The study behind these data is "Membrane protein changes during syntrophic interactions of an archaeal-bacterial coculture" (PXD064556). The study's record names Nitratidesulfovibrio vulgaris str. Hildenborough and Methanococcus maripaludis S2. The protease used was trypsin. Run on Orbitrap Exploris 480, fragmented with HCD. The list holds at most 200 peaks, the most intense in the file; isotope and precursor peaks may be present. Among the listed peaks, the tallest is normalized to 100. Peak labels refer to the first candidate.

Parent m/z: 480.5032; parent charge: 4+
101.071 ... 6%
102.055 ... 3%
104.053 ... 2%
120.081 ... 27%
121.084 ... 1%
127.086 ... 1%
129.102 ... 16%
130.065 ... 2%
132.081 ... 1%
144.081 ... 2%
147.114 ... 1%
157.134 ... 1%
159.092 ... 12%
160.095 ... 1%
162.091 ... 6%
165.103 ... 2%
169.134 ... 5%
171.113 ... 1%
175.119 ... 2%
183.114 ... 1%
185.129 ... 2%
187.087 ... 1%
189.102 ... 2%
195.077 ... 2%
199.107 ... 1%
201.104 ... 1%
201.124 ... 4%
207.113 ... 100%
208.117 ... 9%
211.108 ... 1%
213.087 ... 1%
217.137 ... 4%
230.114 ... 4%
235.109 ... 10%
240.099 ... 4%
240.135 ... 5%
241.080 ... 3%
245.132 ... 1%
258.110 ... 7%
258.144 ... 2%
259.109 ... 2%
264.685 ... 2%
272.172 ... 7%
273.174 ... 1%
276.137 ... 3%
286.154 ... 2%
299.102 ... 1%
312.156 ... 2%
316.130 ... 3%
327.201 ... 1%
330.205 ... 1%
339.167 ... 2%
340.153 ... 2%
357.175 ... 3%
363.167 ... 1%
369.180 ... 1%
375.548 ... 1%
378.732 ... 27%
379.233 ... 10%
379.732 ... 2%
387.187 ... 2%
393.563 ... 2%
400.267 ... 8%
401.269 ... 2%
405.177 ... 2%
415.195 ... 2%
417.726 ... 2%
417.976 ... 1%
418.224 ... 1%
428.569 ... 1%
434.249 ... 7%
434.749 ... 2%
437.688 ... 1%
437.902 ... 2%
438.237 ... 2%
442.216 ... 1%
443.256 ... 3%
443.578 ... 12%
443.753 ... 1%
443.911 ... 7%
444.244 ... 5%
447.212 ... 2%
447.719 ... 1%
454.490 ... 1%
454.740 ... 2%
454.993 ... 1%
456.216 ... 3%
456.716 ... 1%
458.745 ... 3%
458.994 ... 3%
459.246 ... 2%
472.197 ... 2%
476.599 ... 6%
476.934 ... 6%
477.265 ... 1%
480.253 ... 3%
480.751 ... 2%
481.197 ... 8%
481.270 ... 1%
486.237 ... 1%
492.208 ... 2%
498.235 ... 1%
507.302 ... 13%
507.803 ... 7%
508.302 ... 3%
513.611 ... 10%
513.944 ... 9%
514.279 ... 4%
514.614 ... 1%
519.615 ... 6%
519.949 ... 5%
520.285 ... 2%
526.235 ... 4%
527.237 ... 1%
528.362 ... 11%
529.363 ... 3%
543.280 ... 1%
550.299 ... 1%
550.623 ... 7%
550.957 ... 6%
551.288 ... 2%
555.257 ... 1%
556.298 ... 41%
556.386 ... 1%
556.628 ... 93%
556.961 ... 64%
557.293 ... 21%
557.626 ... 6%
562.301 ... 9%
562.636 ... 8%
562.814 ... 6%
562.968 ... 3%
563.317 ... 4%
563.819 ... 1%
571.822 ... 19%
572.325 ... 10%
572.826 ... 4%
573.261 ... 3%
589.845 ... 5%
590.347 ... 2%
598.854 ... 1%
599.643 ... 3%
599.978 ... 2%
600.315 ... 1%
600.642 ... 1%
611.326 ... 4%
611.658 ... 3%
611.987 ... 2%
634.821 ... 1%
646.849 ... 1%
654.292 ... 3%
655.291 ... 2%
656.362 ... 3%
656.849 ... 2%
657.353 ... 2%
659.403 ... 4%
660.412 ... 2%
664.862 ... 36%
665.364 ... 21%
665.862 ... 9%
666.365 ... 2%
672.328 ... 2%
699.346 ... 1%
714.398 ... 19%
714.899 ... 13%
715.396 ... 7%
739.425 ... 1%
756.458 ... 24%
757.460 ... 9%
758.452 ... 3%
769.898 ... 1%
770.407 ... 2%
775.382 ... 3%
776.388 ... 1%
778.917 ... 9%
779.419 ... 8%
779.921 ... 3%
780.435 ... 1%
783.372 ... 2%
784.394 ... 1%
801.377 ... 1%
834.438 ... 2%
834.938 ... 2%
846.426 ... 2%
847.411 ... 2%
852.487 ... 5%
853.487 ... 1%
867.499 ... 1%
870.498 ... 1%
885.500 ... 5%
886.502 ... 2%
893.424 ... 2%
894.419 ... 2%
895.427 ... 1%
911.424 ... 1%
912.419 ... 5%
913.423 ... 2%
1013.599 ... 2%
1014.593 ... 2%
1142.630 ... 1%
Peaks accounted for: 175.119 y_1, 272.172 y_2, 400.267 y_3, 528.362 y_4, 264.685 y_4^2, 659.403 y_5, 330.205 y_5^2, 756.458 y_6, 378.732 y_6^2, 885.500 y_7, 443.256 y_7^2, 1013.599 y_8, 507.302 y_8^2, 1142.630 y_9, 571.822 y_9^2, 664.862 y_10^2, 443.578 y_10^3, 714.398 y_11^2, 476.599 y_11^3, 778.917 y_12^2, 519.615 y_12^3, 562.301 y_13^3, 611.326 y_14^3, 458.745 y_14^4, 235.109 b_2, 363.167 b_3, 492.208 b_4, 739.425 y_6-17, 434.249 y_7-18^2, 562.814 y_9-18^2, 770.407 y_12-17^2, 834.438 y_13-17^2, 207.113 a_2, 230.114 int QE-28, 240.099 int QE-18, 240.135 int EK-18, 258.110 int QE, 258.144 int EK, 276.137 int FQ, 286.154 int VW, 316.130 int WE, 339.167 int QEV-18, 357.175 int QEV, 369.180 int EKE-18, 387.187 int EKE, 405.177 int FQE, 415.195 int EVW, 486.237 int KEPM, 101.071 imm. Q, 102.055 imm. E, 104.053 imm. M, 120.081 imm. F, 159.092 imm. W, 121.084 imm. F isotope, 160.095 imm. W isotope, 208.117 a_2 isotope, 273.174 y_2 isotope, 379.233 y_6^2 isotope, 379.732 y_6^2 2nd isotope, 401.269 y_3 isotope, 434.749 y_7-18^2 isotope, 443.911 y_10^3 isotope, 444.244 y_10^3 2nd isotope, 458.994 y_14^4 isotope, 459.246 y_14^4 2nd isotope, 476.934 y_11^3 isotope, 477.265 y_11^3 2nd isotope, 507.803 y_8^2 isotope, 508.302 y_8^2 2nd isotope, 519.949 y_12^3 isotope, 520.285 y_12^3 2nd isotope, 529.363 y_4 isotope, 562.636 y_13^3 isotope, 562.968 y_13^3 2nd isotope, 563.317 y_9-18^2 isotope, 563.819 y_9-18^2 2nd isotope, 572.325 y_9^2 isotope, 572.826 y_9^2 2nd isotope, 611.658 y_14^3 isotope, 660.412 y_5 isotope, 665.364 y_10^2 isotope, 665.862 y_10^2 2nd isotope, 666.365 y_10^2 3rd isotope, 714.899 y_11^2 isotope, 715.396 y_11^2 2nd isotope, 757.460 y_6 isotope, 779.419 y_12^2 isotope, 779.921 y_12^2 2nd isotope, 834.938 y_13-17^2 isotope, 886.502 y_7 isotope
Interpretation: SFQEVWEKEPMKKPR [near certain]
PTMs: none | Elemental formula: C87H135N23O24S | Theoretical neutral mass: 1917.9771 Da | Backbone bonds with an ion: 14 of 14 | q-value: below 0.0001 | Protein: Large ribosomal subunit protein uL5 (rpl5, Q6LXE0) | Protein positions: 2-16 | Taxon: Methanococcus maripaludis | Measured neutral mass: 1917.984 Da | Residues the ladder does not order: none